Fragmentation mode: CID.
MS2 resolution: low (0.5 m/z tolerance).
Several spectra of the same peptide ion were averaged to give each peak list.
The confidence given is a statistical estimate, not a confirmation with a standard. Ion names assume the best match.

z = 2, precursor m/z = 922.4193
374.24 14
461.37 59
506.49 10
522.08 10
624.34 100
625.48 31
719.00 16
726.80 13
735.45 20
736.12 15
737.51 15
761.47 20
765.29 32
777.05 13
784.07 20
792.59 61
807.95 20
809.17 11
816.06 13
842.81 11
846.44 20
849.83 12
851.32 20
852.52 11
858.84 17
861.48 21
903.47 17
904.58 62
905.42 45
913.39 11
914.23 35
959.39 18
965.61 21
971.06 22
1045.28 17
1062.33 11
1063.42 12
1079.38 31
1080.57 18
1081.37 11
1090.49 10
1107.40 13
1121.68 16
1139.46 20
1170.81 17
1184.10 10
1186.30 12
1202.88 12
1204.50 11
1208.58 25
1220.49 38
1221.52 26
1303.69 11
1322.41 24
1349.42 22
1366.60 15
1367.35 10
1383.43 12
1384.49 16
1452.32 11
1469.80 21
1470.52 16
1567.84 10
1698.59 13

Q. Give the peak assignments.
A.
y3+	374.24
y4+	461.37
y5+	624.34
y6+	737.51
y7+	851.32
y8+	965.61
y9+	1079.38
y10+	1208.58
y11+	1322.41
y12+	1469.80
y12++	735.45
y13++	792.59
b4+	522.08
b6+	765.29
b9+	1107.40
b10+	1220.49
b11+	1383.43
b12+	1470.52
b9-NH3+	1090.49
b11-NH3+	1366.60
parent-H2O++	913.39
parent-NH3++	914.23
y5+ 13C	625.48
y7+ 13C	852.52
y9+ 13C	1080.57
b10+ 13C	1221.52

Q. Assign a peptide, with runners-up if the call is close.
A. M(+15.99)LNM(+15.99)NENNNIYSLNK
Estimated confidence: 99%
Alternatives: nothing close